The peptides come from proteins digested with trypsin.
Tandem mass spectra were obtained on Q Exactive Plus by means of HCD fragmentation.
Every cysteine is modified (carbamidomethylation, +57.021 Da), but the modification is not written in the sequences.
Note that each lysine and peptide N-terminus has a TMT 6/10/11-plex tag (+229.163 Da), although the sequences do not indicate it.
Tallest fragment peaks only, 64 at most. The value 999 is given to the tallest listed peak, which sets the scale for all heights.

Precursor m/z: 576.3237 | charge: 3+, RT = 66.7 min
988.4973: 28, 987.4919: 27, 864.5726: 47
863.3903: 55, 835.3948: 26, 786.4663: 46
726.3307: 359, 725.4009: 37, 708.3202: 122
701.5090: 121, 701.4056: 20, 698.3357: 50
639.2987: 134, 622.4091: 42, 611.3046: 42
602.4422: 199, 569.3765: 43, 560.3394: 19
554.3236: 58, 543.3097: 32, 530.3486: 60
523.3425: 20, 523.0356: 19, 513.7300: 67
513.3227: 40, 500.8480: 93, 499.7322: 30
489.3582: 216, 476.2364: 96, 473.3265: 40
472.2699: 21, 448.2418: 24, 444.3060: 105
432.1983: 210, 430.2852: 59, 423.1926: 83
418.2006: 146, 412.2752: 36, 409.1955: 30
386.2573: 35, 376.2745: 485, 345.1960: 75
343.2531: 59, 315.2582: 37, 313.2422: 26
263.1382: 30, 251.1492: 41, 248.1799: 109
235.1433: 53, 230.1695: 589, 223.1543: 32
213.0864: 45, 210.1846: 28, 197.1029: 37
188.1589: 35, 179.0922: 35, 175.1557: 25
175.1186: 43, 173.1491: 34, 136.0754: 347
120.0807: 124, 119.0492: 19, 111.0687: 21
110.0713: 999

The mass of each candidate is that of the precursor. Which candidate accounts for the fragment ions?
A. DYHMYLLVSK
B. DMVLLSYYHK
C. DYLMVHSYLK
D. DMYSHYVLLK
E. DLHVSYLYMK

D: DMYSHYVLLK. The b and y ion matches total 2 for A, 3 for B, 4 for C, 12 for D and 2 for E.

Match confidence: secure
Fragment assignments:
imm H 110.0713
imm Y 136.0754
intact tag 230.1695
internal-YV-CO 235.1433
internal-YV 263.1382
b1+ 345.1960
y1+ 376.2745
b5-H2O++ 423.1926
b5++ 432.1983
a2+ 448.2418
b2+ 476.2364
y2+ 489.3582
b6++ 513.7300
y3+ 602.4422
a3+ 611.3046
b3+ 639.2987
a4+ 698.3357
y4+ 701.5090
b4-H2O+ 708.3202
b4+ 726.3307
a5+ 835.3948
b5+ 863.3903
y5+ 864.5726